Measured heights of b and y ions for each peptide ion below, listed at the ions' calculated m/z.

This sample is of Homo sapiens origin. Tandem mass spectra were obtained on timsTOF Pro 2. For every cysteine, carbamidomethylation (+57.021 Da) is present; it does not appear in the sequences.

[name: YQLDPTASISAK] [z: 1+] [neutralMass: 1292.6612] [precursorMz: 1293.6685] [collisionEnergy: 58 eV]
Peak m/z | int | ion
292.129 | 45.9 | b2
305.182 | 57.7 | y3
405.213 | 59.5 | b3
505.298 | 64.8 | y5
576.335 | 23.4 | y6
774.436 | 100.0 | y8
789.378 | 18.9 | b7
876.410 | 36.9 | b8
889.463 | 77.5 | y9
989.494 | 9.0 | b9
1147.563 | 9.9 | b11

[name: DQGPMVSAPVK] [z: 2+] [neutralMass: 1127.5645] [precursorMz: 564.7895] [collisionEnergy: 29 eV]
Peak m/z | int | ion
244.093 | 35.7 | b2
246.181 | 29.3 | y2
301.114 | 20.7 | b3
343.234 | 56.0 | y3
414.271 | 19.9 | y4
501.303 | 89.8 | y5
529.208 | 33.4 | b5
600.372 | 44.4 | y6
628.276 | 72.9 | b6
731.412 | 16.2 | y7
786.345 | 31.2 | b8
828.465 | 42.8 | y8
883.398 | 9.8 | b9
885.486 | 100.0 | y9
982.466 | 3.8 | b10

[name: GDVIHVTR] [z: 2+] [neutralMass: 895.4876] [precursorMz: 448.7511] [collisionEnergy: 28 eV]
Peak m/z | int | ion
272.124 | 12.8 | b3
276.167 | 21.4 | y2
375.235 | 37.2 | y3
512.294 | 86.9 | y4
522.267 | 14.5 | b5
621.336 | 13.2 | b6
625.378 | 100.0 | y5
722.383 | 19.1 | b7
724.446 | 9.5 | y6

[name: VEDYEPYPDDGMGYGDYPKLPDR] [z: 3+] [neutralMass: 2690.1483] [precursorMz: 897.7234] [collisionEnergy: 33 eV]
Peak m/z | int | ion
229.118 | 21.2 | b2
344.145 | 10.6 | b3
387.199 | 6.4 | y3
444.751 | 17.7 | y7++
500.283 | 16.5 | y4
502.264 | 17.9 | y8++
507.209 | 27.8 | b4
530.775 | 21.5 | y9++
636.251 | 40.6 | b5
640.817 | 16.3 | y11++
725.430 | 7.3 | y6
733.304 | 16.3 | b6
734.848 | 4.7 | y13++
792.362 | 12.3 | y14++
888.494 | 15.8 | y7
896.367 | 10.9 | b7
898.401 | 100.0 | y16++
979.933 | 7.8 | y17++
1028.459 | 52.1 | y18++
1060.542 | 6.1 | y9
1092.981 | 26.4 | y19++
1174.512 | 21.2 | y20++
1232.026 | 12.0 | y21++

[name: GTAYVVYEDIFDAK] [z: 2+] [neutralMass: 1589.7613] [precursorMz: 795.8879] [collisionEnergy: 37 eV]
Peak m/z | int | ion
333.177 | 14.2 | y3
393.177 | 36.1 | b4
480.245 | 27.0 | y4
492.245 | 51.1 | b5
591.314 | 19.5 | b6
593.329 | 6.4 | y5
708.356 | 46.3 | y6
754.377 | 18.2 | b7
837.399 | 33.4 | y7
883.420 | 9.6 | b8
998.447 | 11.5 | b9
1000.462 | 77.8 | y8
1099.531 | 100.0 | y9
1111.531 | 15.5 | b10
1198.599 | 18.7 | y10
1361.662 | 18.7 | y11

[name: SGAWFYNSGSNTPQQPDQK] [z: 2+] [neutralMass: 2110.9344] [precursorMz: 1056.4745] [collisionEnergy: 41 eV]
Peak m/z | int | ion
487.251 | 83.1 | y4
549.246 | 100.0 | b5
712.309 | 13.0 | b6
840.421 | 59.7 | y7
1055.512 | 61.0 | y9
1057.437 | 72.7 | b10
1171.480 | 35.1 | b11
1199.565 | 64.9 | y11
1272.528 | 37.7 | b12
1286.597 | 14.3 | y12
1497.639 | 45.5 | b14

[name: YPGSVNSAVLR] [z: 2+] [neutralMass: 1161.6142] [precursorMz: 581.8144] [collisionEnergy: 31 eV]
Peak m/z | int | ion
261.123 | 47.3 | b2
288.203 | 17.6 | y2
318.145 | 16.2 | b3
387.271 | 17.6 | y3
405.177 | 21.6 | b4
458.309 | 16.9 | y4
504.245 | 11.5 | b5
545.341 | 26.7 | y5
618.288 | 20.9 | b6
659.383 | 27.7 | y6
705.320 | 14.2 | b7
758.452 | 73.3 | y7
776.357 | 11.5 | b8
845.484 | 34.4 | y8
875.426 | 24.7 | b9
902.505 | 100.0 | y9
999.558 | 99.3 | y10

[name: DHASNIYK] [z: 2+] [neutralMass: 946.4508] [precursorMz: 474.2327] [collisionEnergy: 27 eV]
Peak m/z | int | ion
253.093 | 51.8 | b2
310.176 | 29.4 | y2
324.130 | 18.8 | b3
411.162 | 31.6 | b4
423.260 | 22.3 | y3
525.205 | 55.7 | b5
537.303 | 13.8 | y4
624.335 | 28.0 | y5
638.289 | 78.0 | b6
695.372 | 100.0 | y6
801.353 | 31.2 | b7
832.431 | 30.2 | y7

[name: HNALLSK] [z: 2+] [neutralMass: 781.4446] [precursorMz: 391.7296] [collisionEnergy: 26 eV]
Peak m/z | int | ion
234.145 | 80.8 | y2
252.109 | 38.0 | b2
323.146 | 93.6 | b3
347.229 | 47.1 | y3
436.230 | 100.0 | b4
460.313 | 29.4 | y4
531.350 | 40.1 | y5
549.314 | 57.2 | b5
636.346 | 40.1 | b6
645.393 | 67.9 | y6

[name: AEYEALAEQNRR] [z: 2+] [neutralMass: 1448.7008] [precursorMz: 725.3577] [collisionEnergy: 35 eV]
Peak m/z | int | ion
702.364 | 100.0 | y5
773.401 | 57.4 | y6
957.522 | 79.6 | y8
1249.628 | 57.4 | y10
1275.596 | 44.4 | b11